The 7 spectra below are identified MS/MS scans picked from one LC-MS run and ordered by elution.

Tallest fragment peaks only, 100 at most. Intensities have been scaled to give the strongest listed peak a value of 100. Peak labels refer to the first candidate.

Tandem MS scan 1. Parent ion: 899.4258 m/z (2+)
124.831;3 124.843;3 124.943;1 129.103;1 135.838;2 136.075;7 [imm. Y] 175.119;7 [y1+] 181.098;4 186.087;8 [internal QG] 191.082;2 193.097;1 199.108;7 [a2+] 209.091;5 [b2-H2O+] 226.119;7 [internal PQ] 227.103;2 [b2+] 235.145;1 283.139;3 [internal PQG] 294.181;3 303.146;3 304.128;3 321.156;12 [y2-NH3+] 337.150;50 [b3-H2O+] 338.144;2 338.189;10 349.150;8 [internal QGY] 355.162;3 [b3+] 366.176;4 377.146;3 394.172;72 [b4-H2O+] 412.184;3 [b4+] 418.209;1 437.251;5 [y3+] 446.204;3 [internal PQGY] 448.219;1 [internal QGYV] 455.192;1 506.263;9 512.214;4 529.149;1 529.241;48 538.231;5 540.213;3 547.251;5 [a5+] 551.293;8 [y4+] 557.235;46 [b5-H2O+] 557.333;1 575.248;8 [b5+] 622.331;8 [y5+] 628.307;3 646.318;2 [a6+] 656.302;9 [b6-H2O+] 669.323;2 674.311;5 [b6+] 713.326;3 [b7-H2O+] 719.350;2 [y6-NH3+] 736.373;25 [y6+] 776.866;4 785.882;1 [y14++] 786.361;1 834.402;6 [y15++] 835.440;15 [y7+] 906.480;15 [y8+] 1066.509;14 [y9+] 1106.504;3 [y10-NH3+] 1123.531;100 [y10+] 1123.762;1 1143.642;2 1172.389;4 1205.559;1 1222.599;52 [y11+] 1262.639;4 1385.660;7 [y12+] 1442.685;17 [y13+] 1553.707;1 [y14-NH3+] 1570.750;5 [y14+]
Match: EPQGYVGC(cam)AVNANVYR selected as M+1
Conf.: 99%

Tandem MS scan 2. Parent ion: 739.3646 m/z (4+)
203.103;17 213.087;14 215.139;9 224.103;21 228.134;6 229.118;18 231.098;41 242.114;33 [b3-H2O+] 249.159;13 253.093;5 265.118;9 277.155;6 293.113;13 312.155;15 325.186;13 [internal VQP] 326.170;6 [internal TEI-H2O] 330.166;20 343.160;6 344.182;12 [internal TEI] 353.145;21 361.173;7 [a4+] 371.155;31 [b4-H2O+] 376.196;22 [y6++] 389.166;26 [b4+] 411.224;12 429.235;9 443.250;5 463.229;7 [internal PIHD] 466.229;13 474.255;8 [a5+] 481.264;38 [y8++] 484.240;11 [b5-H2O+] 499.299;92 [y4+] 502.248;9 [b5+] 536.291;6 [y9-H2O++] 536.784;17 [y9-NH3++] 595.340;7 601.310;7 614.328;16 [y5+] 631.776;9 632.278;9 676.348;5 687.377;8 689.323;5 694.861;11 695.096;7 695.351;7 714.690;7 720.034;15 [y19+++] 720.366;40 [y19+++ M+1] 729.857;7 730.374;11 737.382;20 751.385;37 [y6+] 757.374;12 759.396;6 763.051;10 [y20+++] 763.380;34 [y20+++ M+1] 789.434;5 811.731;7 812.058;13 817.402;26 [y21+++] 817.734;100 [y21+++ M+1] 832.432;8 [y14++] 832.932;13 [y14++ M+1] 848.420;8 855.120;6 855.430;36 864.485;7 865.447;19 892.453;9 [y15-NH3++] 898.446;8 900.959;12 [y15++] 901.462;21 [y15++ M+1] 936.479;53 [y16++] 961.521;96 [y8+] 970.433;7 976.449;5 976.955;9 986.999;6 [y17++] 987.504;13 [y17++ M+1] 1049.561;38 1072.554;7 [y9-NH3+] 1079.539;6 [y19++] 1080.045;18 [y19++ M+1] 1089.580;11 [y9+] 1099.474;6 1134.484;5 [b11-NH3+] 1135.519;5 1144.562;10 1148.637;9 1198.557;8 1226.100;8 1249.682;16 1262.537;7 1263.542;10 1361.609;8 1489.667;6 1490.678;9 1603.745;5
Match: GTTEIYEGQTAHFEAQVQPIHDPNLR selected as M+3
Conf.: 95%

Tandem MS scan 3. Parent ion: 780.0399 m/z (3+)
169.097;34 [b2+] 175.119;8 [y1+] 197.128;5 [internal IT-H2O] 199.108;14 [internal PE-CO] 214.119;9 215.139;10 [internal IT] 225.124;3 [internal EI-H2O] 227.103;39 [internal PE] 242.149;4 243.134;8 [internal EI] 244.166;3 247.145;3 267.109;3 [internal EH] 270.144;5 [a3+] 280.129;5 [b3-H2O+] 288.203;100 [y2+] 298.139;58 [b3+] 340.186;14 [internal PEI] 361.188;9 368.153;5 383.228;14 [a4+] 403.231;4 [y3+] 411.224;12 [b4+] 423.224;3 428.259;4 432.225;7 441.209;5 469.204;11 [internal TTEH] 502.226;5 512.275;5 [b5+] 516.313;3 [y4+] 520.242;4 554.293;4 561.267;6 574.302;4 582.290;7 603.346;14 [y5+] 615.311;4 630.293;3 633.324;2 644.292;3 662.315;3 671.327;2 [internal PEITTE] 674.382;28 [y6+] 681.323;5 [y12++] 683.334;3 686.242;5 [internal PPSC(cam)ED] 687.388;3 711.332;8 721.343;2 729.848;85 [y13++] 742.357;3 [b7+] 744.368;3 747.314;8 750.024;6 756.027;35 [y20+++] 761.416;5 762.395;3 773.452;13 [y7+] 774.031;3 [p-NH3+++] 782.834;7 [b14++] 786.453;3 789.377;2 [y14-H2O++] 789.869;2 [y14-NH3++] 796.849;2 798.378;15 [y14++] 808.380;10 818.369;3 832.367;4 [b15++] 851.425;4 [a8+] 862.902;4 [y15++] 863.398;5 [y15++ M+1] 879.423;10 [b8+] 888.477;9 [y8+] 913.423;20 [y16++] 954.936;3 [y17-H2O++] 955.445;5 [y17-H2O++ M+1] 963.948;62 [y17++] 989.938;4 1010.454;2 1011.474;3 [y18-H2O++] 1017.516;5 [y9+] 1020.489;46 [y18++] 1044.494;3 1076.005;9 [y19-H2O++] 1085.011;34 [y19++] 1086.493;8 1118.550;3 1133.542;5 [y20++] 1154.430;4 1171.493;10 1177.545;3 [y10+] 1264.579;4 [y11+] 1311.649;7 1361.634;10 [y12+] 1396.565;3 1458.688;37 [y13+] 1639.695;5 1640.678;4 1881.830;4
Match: APEITTEHPPSC(cam)EDVASLDIR selected as M+1
Conf.: 99%

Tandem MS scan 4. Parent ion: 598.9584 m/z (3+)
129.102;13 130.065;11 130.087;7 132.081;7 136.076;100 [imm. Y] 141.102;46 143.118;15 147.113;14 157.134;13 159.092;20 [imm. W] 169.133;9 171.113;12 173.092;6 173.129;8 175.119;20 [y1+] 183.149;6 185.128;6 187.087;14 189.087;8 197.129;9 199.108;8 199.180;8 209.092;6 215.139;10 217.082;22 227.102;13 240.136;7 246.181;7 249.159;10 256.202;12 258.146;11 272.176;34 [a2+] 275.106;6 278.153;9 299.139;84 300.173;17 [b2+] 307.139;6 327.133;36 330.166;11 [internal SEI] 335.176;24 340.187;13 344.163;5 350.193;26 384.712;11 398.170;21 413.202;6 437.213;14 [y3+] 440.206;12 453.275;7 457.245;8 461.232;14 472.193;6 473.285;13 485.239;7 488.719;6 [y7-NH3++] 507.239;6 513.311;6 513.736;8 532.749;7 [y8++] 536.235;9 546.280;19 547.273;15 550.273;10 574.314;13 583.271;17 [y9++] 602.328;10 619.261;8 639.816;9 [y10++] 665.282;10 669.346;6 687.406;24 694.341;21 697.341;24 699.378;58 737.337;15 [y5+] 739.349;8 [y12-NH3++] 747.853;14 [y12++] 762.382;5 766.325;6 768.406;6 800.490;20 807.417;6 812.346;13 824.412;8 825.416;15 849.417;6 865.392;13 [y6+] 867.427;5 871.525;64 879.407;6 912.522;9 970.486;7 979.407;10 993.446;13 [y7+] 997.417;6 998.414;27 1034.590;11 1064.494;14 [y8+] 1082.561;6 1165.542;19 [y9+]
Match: LWSEITAQQYHFDR selected as M+1
Conf.: 99%

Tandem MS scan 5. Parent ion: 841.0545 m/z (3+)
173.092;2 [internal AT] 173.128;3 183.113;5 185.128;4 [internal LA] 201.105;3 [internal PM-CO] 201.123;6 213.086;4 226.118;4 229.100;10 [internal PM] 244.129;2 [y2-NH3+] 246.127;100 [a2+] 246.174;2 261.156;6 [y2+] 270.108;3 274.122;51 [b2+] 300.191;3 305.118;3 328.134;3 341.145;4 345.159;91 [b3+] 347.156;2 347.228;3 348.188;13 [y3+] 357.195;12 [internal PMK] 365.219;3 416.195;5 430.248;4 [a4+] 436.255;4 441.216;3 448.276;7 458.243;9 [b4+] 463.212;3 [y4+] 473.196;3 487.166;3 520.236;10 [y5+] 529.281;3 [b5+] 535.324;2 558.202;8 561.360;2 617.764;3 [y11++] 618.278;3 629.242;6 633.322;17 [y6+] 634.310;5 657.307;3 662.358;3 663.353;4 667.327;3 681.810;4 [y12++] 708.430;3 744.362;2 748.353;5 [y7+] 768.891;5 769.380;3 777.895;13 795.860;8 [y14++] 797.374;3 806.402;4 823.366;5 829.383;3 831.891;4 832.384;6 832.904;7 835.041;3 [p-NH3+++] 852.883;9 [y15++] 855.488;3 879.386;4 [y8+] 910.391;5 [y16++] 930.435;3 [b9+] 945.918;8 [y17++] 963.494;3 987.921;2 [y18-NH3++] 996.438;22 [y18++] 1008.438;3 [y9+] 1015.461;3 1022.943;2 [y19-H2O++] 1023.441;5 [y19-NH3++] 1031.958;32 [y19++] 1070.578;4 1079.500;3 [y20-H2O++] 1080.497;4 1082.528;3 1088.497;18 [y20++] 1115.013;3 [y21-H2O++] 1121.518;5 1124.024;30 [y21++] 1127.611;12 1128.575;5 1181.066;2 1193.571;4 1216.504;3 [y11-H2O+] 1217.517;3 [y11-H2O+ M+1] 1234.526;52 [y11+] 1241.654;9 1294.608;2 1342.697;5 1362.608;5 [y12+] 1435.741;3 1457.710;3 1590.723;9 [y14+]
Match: C(cam)LALATADNPMKPEEMDLGDSNK selected as M+1
Conf.: 99%

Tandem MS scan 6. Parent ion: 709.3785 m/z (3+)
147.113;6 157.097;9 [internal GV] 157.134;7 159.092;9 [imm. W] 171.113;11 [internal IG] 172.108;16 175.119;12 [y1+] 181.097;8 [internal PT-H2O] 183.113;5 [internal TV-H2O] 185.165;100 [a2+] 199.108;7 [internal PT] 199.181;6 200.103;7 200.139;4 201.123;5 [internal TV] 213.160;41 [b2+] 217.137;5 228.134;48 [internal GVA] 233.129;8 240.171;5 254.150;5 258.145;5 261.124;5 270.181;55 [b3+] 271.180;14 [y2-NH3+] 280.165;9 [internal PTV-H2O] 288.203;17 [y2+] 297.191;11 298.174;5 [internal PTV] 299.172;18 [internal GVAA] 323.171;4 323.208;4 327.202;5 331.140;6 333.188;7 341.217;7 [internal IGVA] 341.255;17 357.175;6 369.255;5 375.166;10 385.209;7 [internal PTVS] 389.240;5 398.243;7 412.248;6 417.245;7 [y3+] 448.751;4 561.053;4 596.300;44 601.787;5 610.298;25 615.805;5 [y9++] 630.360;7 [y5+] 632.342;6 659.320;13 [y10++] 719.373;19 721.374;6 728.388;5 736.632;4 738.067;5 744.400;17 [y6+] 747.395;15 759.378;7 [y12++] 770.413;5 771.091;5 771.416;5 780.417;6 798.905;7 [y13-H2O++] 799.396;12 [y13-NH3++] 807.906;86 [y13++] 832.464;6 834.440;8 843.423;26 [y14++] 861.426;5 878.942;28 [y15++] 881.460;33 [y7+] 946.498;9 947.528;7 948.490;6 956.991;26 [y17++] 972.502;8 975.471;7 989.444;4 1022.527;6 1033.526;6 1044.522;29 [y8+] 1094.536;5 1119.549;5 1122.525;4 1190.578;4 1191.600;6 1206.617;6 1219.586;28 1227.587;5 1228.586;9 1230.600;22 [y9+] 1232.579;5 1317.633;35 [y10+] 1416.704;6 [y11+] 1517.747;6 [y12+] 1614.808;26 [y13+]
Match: VIGVAAPTVSWYHNNVELR selected as M+1
Conf.: 99%

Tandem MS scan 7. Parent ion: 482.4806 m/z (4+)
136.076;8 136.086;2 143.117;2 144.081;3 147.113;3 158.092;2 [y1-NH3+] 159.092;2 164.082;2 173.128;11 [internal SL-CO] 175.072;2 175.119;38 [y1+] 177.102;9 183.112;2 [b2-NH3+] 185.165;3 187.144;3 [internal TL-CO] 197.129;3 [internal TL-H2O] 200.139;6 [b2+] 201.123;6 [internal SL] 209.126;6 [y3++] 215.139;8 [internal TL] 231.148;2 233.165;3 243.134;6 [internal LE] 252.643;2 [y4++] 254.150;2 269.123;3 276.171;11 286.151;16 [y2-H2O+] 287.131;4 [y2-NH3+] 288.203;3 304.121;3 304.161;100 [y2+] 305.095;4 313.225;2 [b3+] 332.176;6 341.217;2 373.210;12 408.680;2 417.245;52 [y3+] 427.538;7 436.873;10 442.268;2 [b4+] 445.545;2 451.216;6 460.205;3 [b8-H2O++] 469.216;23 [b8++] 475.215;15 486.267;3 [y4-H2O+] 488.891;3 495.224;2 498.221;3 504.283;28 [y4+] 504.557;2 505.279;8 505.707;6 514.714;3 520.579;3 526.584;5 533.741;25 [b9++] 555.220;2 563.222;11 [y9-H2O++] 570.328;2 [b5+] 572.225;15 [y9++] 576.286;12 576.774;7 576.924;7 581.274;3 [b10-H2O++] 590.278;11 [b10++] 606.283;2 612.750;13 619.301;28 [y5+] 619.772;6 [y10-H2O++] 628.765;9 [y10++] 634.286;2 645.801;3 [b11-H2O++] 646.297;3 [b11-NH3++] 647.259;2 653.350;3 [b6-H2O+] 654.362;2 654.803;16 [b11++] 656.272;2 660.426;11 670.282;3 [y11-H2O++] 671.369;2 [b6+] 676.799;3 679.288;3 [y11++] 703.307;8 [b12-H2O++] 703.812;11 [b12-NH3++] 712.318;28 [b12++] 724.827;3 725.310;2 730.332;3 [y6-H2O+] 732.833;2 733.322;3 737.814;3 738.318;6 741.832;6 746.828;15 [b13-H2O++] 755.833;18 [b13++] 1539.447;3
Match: AKLEQTLDELEDSLER plus a calcium ion in place of two protons (+37.947 Da), site not determined
Conf.: 90%

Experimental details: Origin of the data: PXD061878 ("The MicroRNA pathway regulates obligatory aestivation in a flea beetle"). Derived from Psylliodes chrysocephalus. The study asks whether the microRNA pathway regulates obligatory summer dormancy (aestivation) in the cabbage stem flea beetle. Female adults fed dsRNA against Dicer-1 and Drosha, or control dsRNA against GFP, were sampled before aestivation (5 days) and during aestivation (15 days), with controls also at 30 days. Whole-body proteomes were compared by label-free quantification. Sample conditions: material: whole body, adult females (pool of 4). The enzyme used for digestion was trypsin. Tandem mass spectra were obtained on Q Exactive by means of HCD fragmentation.